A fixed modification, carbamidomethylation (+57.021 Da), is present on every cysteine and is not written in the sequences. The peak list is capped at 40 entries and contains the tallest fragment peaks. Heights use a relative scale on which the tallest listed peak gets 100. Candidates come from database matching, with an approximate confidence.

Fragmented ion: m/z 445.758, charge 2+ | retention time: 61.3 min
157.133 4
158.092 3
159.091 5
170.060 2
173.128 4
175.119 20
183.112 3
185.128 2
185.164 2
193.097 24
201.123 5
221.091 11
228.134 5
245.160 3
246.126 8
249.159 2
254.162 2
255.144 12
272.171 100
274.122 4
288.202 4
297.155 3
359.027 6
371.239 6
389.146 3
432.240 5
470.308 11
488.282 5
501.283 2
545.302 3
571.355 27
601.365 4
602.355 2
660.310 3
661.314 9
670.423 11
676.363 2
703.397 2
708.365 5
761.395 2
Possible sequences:
1) GYVTVVPR (0.90)
Chemical formula: C41H67N11O11; Monoisotopic mass: 889.5022 Da; Share of listed intensity explained: 72%; Bond coverage: 6 of 7; Observed mass: 889.501 Da; Order not shown by the fragments: G1-Y2
Peak labels: y1 175.119, y2 272.171, y3 371.239, y4 470.308, y5 571.355, y6 670.423, b2 221.091, y1-NH3 158.092, y2-H2O 254.162, y2-NH3 255.144, a2 193.097, int. VT-CO 173.128, int. VT-H2O 183.112, int. VT 201.123

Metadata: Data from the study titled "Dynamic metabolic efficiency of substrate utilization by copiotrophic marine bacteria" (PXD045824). Organisms in this study: Alteromonas macleodii and Ruegeria pomeroyi DSS-3. Two copiotrophic marine bacteria, Ruegeria pomeroyi DSS-3 and Alteromonas macleodii MIT1002, were grown in batch culture on glucose, acetate, or both at equal carbon equivalents. Growth, uptake, respiration and gene and protein expression were followed through the growth cycle to understand determinants of bacterial growth and carbon use efficiency. Proteomes of biological triplicates were measured by label-free LC-MS/MS. Proteins were digested with trypsin. Spectra were acquired on Orbitrap Fusion.